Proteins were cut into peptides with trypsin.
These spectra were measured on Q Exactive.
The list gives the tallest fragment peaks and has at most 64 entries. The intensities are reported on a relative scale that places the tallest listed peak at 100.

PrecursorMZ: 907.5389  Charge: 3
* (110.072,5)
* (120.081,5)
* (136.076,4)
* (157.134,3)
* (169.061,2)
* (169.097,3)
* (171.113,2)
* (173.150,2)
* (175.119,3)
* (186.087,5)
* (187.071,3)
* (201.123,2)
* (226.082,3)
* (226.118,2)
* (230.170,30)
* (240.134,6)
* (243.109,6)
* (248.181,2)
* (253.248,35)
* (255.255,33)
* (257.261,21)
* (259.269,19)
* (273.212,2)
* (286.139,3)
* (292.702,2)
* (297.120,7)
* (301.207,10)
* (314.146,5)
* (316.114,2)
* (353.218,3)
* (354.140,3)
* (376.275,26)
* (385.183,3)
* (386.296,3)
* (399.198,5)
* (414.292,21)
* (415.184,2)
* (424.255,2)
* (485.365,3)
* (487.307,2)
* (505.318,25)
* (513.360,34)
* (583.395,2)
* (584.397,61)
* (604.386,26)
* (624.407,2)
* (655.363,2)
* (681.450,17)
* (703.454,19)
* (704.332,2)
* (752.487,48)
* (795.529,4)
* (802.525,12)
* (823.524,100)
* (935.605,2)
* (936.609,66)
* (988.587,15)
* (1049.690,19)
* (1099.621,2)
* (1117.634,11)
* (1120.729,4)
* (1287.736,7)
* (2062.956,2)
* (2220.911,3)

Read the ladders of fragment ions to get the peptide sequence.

A neutral mass of 2719.595 Da follows from the precursor at m/z 907.5389 with charge 3+.

y series from the C-terminal end, starting value H2O + H+ (19.018):
y1 376.275: +357.257 = K(+229.16)
y2 505.318: +129.043 = E
y3 604.386: +99.068 = V
y4 703.454: +99.068 = V
y5 802.525: +99.071 = V
y ion 988.587: +186.062 = maybe W, or A + D, or E + G; order not shown
y ion 1117.634: +129.047 = E
y ion 1287.736: +170.102 = maybe A + V, or G + L/I; order not shown
Step from the final y ion to the whole peptide (MH+): 1432.87 = a gap, left open

For the b series, read from the N-terminus and start from a proton (1.007):
b1 301.207: +300.200 = A with the terminal +229.16
b2 414.292: +113.085 = L/I
b3 513.360: +99.068 = V
b4 584.397: +71.037 = A
b5 681.450: +97.053 = P
b6 752.487: +71.037 = A
b7 823.524: +71.037 = A
b8 936.609: +113.085 = L/I
b9 1049.690: +113.081 = L/I
b10 1120.729: +71.039 = A

The complement of y 1287.736 lies 313.14 from b 1120.729: a gap, left open

Partial sequence: (+229.16)-ALVAPAALLA[313.14][170.102]E[186.062]VVVEK(+229.16). Leu and Ile weigh the same, so both are written L.

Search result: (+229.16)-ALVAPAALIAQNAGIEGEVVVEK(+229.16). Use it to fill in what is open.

313.14 = QNA (calculated 313.139)
170.102 = GI (calculated 170.106)
186.062 = GE (calculated 186.064)
The whole peptide comes to 2719.589 Da, against 2719.595 measured.

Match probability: 0.99
Matched peaks: 169.061 int EG-H2O, 169.097 int AP, 171.113 int VA, 186.087 int NA, 187.071 int EG, 230.170 intact tag, 240.134 int APA, 243.109 int QN, 273.212 a1, 286.139 int GEV, 301.207 b1, 314.146 int AQN, 316.114 int EGE, 353.218 int PAAL, 376.275 y1, 385.183 int AQNA, 386.296 a2, 414.292 b2, 415.184 int EGEV, 485.365 a3, 487.307 y2-H2O, 505.318 y2, 513.360 b3, 584.397 b4, 604.386 y3, 681.450 b5, 703.454 y4, 752.487 b6, 795.529 a7, 802.525 y5, 823.524 b7, 936.609 b8, 988.587 y7, 1049.690 b9, 1099.621 y8-H2O, 1117.634 y8, 1120.729 b10, 1287.736 y10